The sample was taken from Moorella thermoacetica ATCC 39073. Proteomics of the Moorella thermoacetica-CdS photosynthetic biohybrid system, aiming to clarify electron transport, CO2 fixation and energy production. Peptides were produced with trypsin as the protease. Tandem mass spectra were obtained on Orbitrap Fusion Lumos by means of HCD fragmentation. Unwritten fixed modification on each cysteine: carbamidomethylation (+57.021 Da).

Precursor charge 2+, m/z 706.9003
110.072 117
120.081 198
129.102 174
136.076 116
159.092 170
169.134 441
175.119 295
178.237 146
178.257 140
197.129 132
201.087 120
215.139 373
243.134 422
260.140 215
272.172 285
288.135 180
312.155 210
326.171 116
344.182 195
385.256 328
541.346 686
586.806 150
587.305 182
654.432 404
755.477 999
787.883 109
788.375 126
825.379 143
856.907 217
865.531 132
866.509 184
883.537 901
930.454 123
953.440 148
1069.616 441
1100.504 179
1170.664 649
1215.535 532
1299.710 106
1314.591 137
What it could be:
1. IETWQTLGVLPR - high
PTMs: none | Molecular formula: C65H105N17O18 | Monoisotopic mass: 1411.7823 Da | Intensity explained: 65% | Bond coverage: 10 of 11
Fragment ions:
110.072 117 ?
120.081 198 ?
129.102 174 ?
136.076 116 ?
159.092 170 Imm-W
169.134 441 ?
175.119 295 y1+
178.237 146 ?
178.257 140 ?
197.129 132 ?
201.087 120 ?
215.139 373 a2+
243.134 422 b2+
260.140 215 int(TW-CO)
272.172 285 y2+
288.135 180 int(TW)
312.155 210 ?
326.171 116 b3-H2O+
344.182 195 b3+
385.256 328 y3+
541.346 686 y5+
586.806 150 ?
587.305 182 ?
654.432 404 y6+
755.477 999 y7+
787.883 109 ?
788.375 126 ?
825.379 143 ?
856.907 217 ?
865.531 132 y8-H2O+
866.509 184 y8-NH3+
883.537 901 y8+
930.454 123 ?
953.440 148 ?
1069.616 441 y9+
1100.504 179 ?
1170.664 649 y10+
1215.535 532 ?
1299.710 106 y11+
1314.591 137 ?